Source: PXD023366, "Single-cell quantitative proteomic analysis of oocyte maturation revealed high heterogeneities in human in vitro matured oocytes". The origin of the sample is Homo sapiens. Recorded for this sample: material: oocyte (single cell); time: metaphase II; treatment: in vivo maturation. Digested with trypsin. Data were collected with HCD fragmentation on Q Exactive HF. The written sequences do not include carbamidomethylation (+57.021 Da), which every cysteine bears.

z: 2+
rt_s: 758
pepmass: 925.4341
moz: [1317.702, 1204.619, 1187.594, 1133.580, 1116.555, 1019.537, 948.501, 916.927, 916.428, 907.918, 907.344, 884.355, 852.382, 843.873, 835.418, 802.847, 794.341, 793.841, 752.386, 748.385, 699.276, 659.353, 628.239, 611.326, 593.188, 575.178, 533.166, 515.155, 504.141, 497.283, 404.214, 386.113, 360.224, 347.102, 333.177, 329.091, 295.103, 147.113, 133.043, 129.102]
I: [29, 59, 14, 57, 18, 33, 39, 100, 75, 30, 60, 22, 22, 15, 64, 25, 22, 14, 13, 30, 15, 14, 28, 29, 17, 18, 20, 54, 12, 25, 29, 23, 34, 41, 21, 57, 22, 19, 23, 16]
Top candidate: EGCGELANALSHNHNVK, firm
Mods: only the fixed ones; Elemental formula: C75H120N26O27S; Cleavages seen: 13 of 16; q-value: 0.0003; From protein: NACHT, LRR and PYD domains-containing protein 13 (NLRP13, Q86W25); Observed mass: 1848.854 Da; Residues the ladder does not order: E1-C3, G4-E5
Assigned peaks: y1-H2O (129.102) | imm(C(cam)) (133.043) | y1 (147.113) | b3-H2O (329.091) | b3 (347.102) | y3 (360.224) | b4-H2O (386.113) | y4 (497.283) | b5-H2O (515.155) | b5 (533.166) | y5 (611.326) | b6-H2O (628.239) | y12^2+ (659.353) | b7-H2O (699.276) | y6 (748.385) | y14^2+ (752.386) | b15-H2O^2+ (793.841) | b15-NH3^2+ (794.341) | b15^2+ (802.847) | y7 (835.418) | b16-NH3^2+ (843.873) | b16^2+ (852.382) | b9-H2O (884.355) | precursor-H2O^2+ (916.428) | precursor-NH3^2+ (916.927) | y8 (948.501) | y9 (1019.537) | y10-NH3 (1116.555) | y10 (1133.580) | y11-NH3 (1187.594) | y11 (1204.619) | y12 (1317.702)